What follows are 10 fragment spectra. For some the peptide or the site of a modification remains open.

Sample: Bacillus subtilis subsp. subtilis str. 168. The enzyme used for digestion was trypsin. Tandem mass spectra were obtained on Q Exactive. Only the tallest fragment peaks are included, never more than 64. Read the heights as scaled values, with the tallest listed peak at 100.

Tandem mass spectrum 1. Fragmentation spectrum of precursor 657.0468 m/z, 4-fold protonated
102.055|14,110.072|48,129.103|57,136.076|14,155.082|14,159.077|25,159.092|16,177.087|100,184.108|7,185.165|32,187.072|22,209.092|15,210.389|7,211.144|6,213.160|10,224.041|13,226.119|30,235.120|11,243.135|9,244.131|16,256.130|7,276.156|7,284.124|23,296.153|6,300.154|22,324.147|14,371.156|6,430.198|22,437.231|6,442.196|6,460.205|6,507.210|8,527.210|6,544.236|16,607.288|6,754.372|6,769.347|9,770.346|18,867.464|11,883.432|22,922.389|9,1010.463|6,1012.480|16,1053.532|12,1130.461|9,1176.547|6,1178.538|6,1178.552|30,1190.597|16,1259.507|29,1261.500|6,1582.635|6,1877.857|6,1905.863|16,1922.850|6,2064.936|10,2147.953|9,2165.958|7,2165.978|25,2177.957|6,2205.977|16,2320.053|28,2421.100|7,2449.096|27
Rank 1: DKGENPLIWHPDMDREMTPGESA - firm
Modified residues: none
Molecular formula: C111H169N31O39S2
Stretches of unproven order: D1-K2, G3-E4, P6-L7, P11-M17, P19-G20, S22-A23
Fragment ions: 102.055 (Imm-E), 110.072 (Imm-H), 155.082 (int(PG)), 159.077 (y2-H2O), 159.092 (Imm-W), 177.087 (y2), 187.072 (int(GE)), 211.144 (int(PL)), 226.119 (b2-H2O), 235.120 (int(HP)), 244.131 (b2), 256.130 (int(TPG)), 284.124 (b3-NH3), 296.153 (int(WH-CO)), 324.147 (int(WH)), 371.156 (int(PGES)), 430.198 (b4), 437.231 (int(IWH)), 442.196 (y5-H2O), 460.205 (y5), 527.210 (b5-NH3), 544.236 (b5), 754.372 (b7), 867.464 (b8), 1053.532 (b9), 1190.597 (b10), 2064.936 (b17), 2147.953 (b18-H2O), 2165.978 (b18), 2177.957 (y19-H2O), 2320.053 (b20), 2421.100 (a21), 2449.096 (b21)

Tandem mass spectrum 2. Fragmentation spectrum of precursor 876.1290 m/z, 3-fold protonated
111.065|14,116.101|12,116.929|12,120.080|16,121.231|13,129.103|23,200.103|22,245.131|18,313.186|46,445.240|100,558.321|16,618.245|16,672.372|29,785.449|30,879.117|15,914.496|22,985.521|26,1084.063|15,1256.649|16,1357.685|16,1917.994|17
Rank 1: AQLLVWLTETNTGDVAELNLPSGGK - good
Modified residues: none
Molecular formula: C116H188N30O39
Stretches of unproven order: A1-Q2, L4-N11, G13-V15, P21-K25
Fragment ions: 129.103 (y1-H2O), 200.103 (b2), 313.186 (b3), 445.240 (y5), 558.321 (y6), 672.372 (y7), 785.449 (y8), 914.496 (y9), 985.521 (y10), 1256.649 (y13), 1357.685 (y14)

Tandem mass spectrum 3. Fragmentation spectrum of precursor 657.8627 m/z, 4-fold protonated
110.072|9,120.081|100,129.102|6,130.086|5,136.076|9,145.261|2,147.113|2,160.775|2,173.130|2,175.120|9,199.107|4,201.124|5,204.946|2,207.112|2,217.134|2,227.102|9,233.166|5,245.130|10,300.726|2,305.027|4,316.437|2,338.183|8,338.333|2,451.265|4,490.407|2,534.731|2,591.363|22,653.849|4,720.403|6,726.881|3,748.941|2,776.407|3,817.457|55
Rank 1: TVHLIDLRNDQFVLFPEGFVLR - good
Modified residues: none
Molecular formula: C123H190N32O32
Stretches of unproven order: T1-V2, I5-F12, L14-F15, G18-L21
Fragment ions: 110.072 (Imm-H), 120.081 (Imm-F), 173.130 (a2), 175.120 (y1), 199.107 (int(PE-CO)), 201.124 (b2), 217.134 (b4-H2O²⁺), 227.102 (int(PE)), 245.130 (int(FP)), 338.183 (b3), 451.265 (b4), 591.363 (y5), 720.403 (y6), 726.881 (b12²⁺), 776.407 (b13²⁺), 817.457 (y7)

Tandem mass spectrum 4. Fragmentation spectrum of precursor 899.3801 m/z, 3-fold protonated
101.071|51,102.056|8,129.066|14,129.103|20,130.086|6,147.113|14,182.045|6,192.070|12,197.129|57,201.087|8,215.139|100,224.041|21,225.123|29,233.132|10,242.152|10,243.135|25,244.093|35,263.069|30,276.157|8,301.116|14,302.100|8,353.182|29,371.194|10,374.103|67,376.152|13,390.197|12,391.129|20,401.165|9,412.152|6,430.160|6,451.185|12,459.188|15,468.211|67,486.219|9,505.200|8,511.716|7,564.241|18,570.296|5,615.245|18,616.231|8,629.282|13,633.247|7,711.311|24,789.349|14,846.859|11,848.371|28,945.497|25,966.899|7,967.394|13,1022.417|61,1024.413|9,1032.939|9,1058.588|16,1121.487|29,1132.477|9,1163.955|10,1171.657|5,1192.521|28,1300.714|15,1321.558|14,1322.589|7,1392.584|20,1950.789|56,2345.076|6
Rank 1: EIQDM[+15.9949]IEEDGQAEAVC[+71.0371]HFC[+71.0371]NEK - good
Fragment ions: 101.071 (Imm-Q), 102.056 (a1), 129.103 (y1-H2O), 130.086 (y1-NH3), 147.113 (y1), 201.087 (int(AE)), 215.139 (a2), 225.123 (b2-H2O), 242.152 (int(IQ)), 243.135 (b2), 244.093 (int(QD)), 263.069 (int(DM[+15.9949])), 276.157 (y2), 301.116 (int(DGQ)), 302.100 (int(EDG)), 353.182 (b3-H2O), 371.194 (b3), 376.152 (int(DM[+15.9949]I)), 390.197 (y3), 391.129 (int(QDM[+15.9949])), 468.211 (b4-H2O), 486.219 (b4), 511.716 (y7²⁺), 564.241 (y4), 615.245 (b5-H2O), 616.231 (b5-NH3), 633.247 (b5), 711.311 (y5), 789.349 (y13²⁺), 846.859 (y14²⁺), 848.371 (y6), 966.899 (y16-H2O²⁺), 967.394 (y16-NH3²⁺), 1022.417 (y7), 1121.487 (y8), 1192.521 (y9), 1321.558 (y10), 1392.584 (y11), 1950.789 (y16)

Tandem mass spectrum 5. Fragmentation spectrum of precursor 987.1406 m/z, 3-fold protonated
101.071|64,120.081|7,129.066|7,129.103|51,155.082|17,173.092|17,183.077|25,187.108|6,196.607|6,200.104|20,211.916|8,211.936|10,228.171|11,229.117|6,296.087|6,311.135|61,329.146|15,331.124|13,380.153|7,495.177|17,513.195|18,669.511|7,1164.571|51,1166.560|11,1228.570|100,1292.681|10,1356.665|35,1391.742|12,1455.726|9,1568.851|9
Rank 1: EAQSDVEEGADFLIVKPSLSYM(ox)DIMR - speculative / EAQSDVEEGADFLIVKPSLSYMDIM(ox)R - speculative
The peaks do not settle the modification site.
Fragment ions, taking the likeliest candidate: 101.071 (Imm-Q), 120.081 (Imm-F), 129.066 (int(GA)), 173.092 (a2), 183.077 (b2-H2O), 200.104 (int(AQ)), 228.171 (int(VK)), 229.117 (int(VE)), 311.135 (b3-H2O), 329.146 (b3), 331.124 (int(QSD)), 513.195 (b5-H2O), 1164.571 (y10-CH4SO), 1228.570 (y10), 1356.665 (y11), 1391.742 (y12-CH4SO), 1455.726 (y12)

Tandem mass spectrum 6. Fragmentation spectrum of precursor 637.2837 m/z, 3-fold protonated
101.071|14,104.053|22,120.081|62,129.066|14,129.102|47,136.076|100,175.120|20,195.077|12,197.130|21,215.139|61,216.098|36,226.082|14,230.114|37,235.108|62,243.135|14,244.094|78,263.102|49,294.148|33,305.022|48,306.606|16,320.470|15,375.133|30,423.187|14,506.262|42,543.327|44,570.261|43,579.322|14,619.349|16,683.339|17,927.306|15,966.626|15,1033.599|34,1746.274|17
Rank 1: NEMMDTITQYIFEM(ox)K - good
Modified residues: oxidation on M14
Molecular formula: C82H128N18O28S3
Stretches of unproven order: N1-E2, M4-Y10, M14-K15
Fragment ions: 101.071 (Imm-Q), 104.053 (Imm-M), 120.081 (Imm-F), 129.102 (y1-H2O), 136.076 (Imm-Y), 197.130 (int(TI-H2O)), 215.139 (int(TI)), 216.098 (a2), 226.082 (b2-H2O), 230.114 (int(TQ)), 244.094 (b2), 294.148 (y2), 375.133 (b3), 423.187 (y3), 506.262 (y4-CH4SO), 570.261 (y4), 619.349 (y5-CH4SO), 683.339 (y5)

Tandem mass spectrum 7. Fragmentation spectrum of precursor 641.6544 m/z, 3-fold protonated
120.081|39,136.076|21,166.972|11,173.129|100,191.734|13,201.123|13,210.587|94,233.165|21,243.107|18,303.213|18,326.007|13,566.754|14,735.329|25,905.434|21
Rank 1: SLNQFISDIAVSDDDKR - good
Modified residues: none
Molecular formula: C81H131N23O31
Stretches of unproven order: S1-L2, N3-D8, I9-V11, S12-D15, K16-R17
Fragment ions: 120.081 (Imm-F), 173.129 (a2), 201.123 (b2), 243.107 (int(NQ)), 303.213 (y2), 735.329 (y6), 905.434 (b8)

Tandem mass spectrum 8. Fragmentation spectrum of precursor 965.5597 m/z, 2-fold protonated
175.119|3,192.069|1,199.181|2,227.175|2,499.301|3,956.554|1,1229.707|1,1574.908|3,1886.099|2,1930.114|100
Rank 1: ILEASGLTYTIIRPGGLR - tentative
Fragment ions: 175.119 (y1), 199.181 (a2), 227.175 (b2), 499.301 (y5), 956.554 (precursor-H2O²⁺), 1229.707 (y11-NH3), 1574.908 (y15), 1930.114 (precursor)

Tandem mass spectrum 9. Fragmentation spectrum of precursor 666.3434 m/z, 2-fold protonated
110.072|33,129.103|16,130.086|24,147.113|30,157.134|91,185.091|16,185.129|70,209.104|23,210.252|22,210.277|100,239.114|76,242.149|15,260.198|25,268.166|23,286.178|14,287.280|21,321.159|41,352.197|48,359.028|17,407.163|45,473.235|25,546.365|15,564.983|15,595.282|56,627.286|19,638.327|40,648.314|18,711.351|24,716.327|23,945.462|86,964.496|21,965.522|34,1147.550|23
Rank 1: ALTTPHGLGYC[+71.0371]K - good
Fragment ions: 110.072 (Imm-H), 129.103 (y1-H2O), 130.086 (y1-NH3), 147.113 (y1), 157.134 (a2), 185.129 (b2), 268.166 (b3-H2O), 286.178 (b3), 321.159 (y2), 473.235 (y8²⁺), 711.351 (y6), 945.462 (y8), 1147.550 (y10)

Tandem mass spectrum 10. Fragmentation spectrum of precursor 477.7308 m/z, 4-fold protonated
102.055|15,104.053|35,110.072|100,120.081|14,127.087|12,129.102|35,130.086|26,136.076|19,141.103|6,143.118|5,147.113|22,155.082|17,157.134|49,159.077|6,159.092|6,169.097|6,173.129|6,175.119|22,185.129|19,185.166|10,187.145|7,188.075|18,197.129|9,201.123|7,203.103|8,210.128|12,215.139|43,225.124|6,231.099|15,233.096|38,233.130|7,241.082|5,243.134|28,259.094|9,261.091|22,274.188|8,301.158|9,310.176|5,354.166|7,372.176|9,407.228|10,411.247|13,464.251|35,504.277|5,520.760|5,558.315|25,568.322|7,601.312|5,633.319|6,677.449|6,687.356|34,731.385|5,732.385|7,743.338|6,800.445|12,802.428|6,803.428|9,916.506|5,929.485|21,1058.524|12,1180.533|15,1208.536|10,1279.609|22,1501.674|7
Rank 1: TTNIKMGKEYYGTMDR - tentative
Fragment ions: 102.055 (Imm-E), 104.053 (Imm-M), 136.076 (Imm-Y), 175.119 (y1), 203.103 (b2), 558.315 (b5)